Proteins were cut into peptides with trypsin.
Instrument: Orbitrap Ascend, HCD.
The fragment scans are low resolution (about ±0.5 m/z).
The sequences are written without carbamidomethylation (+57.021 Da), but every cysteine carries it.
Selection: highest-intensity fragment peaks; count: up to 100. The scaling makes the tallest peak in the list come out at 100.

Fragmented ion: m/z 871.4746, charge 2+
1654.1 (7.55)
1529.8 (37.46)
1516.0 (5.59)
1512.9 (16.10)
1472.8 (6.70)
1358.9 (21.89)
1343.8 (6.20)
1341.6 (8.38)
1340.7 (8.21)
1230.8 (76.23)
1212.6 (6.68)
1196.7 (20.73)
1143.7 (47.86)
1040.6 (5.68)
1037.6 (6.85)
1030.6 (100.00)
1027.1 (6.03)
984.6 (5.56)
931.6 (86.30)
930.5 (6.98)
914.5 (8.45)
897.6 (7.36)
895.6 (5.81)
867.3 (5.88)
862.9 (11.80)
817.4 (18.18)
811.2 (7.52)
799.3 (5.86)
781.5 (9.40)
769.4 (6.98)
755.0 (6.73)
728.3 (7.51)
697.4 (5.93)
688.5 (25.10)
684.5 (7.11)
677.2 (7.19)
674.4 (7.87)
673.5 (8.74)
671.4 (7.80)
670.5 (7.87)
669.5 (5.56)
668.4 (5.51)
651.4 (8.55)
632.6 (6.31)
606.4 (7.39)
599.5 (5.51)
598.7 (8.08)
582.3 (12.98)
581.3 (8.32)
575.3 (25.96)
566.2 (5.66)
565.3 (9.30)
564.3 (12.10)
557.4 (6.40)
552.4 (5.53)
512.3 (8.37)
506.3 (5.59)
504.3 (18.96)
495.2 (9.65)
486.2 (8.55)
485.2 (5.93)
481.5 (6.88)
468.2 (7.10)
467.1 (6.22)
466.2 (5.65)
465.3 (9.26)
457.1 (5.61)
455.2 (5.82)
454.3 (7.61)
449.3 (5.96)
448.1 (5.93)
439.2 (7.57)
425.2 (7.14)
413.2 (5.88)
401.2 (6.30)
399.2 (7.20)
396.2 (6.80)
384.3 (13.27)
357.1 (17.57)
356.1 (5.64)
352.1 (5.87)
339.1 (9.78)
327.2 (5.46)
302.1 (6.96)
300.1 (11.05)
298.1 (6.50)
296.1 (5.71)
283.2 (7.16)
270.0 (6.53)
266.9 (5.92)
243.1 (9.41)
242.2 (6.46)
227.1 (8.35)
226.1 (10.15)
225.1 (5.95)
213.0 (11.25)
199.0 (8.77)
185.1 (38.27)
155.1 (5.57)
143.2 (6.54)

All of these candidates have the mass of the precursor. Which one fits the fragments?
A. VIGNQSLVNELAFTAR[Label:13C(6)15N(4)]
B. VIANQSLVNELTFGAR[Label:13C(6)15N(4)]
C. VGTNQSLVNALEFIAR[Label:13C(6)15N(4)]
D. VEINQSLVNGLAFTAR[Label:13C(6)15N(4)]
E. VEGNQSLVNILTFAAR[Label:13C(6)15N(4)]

VIGNQSLVNELAFTAR[Label:13C(6)15N(4)], choice A. Compare the matched b and y ions: 20 for A, 5 for B, 3 for C, 6 for D and 7 for E.

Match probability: 99%
Explained peaks:
* 185.1 = y_1
* 357.1 = y_3
* 504.3 = y_4
* 575.3 = y_5
* 688.5 = y_6
* 817.4 = y_7
* 931.6 = y_8
* 1030.6 = y_9
* 1143.7 = y_10
* 1230.8 = y_11
* 1358.9 = y_12
* 1472.8 = y_13
* 1529.8 = y_14
* 384.3 = b_4
* 512.3 = b_5
* 599.5 = b_6
* 339.1 = y_3-H2O
* 914.5 = y_8-NH3
* 1212.6 = y_11-H2O
* 1340.7 = y_12-H2O
* 1512.9 = y_14-NH3
* 495.2 = b_5-NH3
* 581.3 = b_6-H2O
* 582.3 = b_6-NH3
* 1037.6 = b_10-NH3
* 242.2 = a_3
* 684.5 = a_7
* 897.6 = a_9